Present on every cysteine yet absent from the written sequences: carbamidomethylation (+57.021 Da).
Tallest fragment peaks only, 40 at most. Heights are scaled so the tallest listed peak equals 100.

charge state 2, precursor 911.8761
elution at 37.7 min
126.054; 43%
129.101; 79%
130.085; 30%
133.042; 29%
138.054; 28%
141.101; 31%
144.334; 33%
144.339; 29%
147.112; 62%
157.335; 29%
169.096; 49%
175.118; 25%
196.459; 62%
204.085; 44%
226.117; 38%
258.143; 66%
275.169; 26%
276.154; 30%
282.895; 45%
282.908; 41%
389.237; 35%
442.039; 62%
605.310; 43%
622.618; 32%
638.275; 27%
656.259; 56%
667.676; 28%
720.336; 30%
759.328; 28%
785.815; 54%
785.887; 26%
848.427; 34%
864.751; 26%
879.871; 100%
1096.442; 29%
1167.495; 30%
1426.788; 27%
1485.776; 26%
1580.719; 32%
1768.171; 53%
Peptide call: PAGNSNDAGGM[+15.9949]DDTDLEK
Match confidence: very strong
PTMs: oxidation on M11 | Precursor mass error: +2.9 ppm | Explained intensity: 42% | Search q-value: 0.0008 | Protein: Vasodilator-stimulated phosphoprotein (vaspb, A0A671V2Q8) | Stretches of unproven order: P1-A2, N4-D7, G9-D12, T14-D15
Assignments:
| m/z | ion |
|---|---|
| 129.101 | y1-H2O |
| 130.085 | y1-NH3 |
| 141.101 | a2 |
| 147.112 | y1 |
| 169.096 | b2 |
| 226.117 | b3 |
| 258.143 | y2-H2O |
| 276.154 | y2 |
| 389.237 | y3 |
| 605.310 | y5 |
| 656.259 | b7 |
| 720.336 | y6 |
| 879.871 | prec-CH4SO++ |
| 1096.442 | y10 |

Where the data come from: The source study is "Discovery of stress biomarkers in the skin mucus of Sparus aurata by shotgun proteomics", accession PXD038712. The biological material was derived from Sparus aurata. Experimental condition: material: skin mucus; treatment: hypoxia. The digest was prepared with trypsin. Measurements were performed with Q Exactive as the instrument.